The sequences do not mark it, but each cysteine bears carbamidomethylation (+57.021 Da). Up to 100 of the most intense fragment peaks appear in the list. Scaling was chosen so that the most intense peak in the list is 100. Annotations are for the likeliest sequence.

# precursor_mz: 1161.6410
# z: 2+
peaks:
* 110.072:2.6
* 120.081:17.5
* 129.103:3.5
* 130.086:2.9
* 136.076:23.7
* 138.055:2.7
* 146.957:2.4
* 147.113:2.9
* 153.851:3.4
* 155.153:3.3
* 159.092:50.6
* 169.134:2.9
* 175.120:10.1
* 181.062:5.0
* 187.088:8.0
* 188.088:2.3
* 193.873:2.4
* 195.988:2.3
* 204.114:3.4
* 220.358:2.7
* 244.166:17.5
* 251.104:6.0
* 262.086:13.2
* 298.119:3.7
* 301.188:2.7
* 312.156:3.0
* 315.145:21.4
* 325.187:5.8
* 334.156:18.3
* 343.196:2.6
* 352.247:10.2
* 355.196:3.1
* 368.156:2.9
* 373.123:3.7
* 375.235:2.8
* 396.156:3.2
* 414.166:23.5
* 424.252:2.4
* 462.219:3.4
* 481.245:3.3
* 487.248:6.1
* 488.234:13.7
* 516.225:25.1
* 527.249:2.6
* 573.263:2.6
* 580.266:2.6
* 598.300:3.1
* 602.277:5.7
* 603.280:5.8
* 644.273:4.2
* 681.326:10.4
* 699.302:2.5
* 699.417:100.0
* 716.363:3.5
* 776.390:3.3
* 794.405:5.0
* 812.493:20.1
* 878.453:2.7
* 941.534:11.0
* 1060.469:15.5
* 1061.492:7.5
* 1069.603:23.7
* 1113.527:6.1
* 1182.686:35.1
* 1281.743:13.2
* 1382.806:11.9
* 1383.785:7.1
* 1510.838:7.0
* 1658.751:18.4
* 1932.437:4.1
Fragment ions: 136.076 immonium Y; 175.120 y1; 251.104 b2; 325.187 internal PGAV; 343.196 internal TLQ; 375.235 y3; 396.156 b3-H2O; 414.166 b3; 424.252 internal PGAVV; 527.249 b4; 580.266 b5-H2O; 681.326 b6-H2O; 699.417 y7; 794.405 b7-H2O; 812.493 y8; 941.534 y9; 1069.603 y10; 1182.686 y11; 1281.743 y12; 1382.806 y13; 1510.838 y14
Best match: SYYIATLQTVIQEIPGAVVTR [0.99]
Mods: none; Chemical formula: C106H172N26O32; Calculated mass: 2321.2631 Da; Precursor mass error: +1.9 ppm; Matched intensity: 47%; Bond coverage: 13 of 20; Protein match: NAD-specific glutamate dehydrogenase (Tb09.160.4310, Q38EX6); Observed mass: 2321.267 Da; Stretches of unproven order: S1-Y2, A5-L7, P15-V18, V19-T20

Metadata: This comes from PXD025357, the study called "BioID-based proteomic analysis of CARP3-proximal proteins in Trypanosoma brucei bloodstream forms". The biological material was derived from Trypanosoma brucei. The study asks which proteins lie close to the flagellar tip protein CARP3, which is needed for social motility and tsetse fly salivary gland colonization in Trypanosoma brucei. The sample: material: cells; time: bloodstream form. The proteins underwent trypsin digestion. Spectrometer: Q Exactive. Note that fragments of known charge are reported as if singly charged.